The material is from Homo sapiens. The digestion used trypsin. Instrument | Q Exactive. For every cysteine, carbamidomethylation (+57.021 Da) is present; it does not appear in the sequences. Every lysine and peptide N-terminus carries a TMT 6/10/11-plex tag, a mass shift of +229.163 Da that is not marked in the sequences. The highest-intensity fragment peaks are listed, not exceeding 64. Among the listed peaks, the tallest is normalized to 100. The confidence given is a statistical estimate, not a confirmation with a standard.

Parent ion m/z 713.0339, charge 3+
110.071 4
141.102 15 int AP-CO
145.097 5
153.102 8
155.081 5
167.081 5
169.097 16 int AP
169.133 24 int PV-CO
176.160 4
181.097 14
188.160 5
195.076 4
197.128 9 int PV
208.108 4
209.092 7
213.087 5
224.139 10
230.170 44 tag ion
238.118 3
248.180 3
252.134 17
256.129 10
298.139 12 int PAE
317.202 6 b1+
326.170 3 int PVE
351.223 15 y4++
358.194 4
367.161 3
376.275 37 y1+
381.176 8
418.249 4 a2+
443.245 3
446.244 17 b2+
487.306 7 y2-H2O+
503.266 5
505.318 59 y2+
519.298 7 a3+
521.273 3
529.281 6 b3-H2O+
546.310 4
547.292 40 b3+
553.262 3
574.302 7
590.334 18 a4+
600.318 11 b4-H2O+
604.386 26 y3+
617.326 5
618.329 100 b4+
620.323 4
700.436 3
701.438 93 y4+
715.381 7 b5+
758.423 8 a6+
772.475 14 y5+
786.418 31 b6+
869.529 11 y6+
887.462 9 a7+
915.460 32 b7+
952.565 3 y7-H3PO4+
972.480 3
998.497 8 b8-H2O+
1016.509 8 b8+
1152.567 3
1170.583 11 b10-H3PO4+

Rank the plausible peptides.
SETAPAETAT[Phospho]PAPVEK
Confidence in the match: 98%
Runners-up: none found

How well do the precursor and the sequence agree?
Theory gives m/z 713.0325; the error is then +1.9 ppm.

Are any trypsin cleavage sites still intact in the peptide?
Count: 0.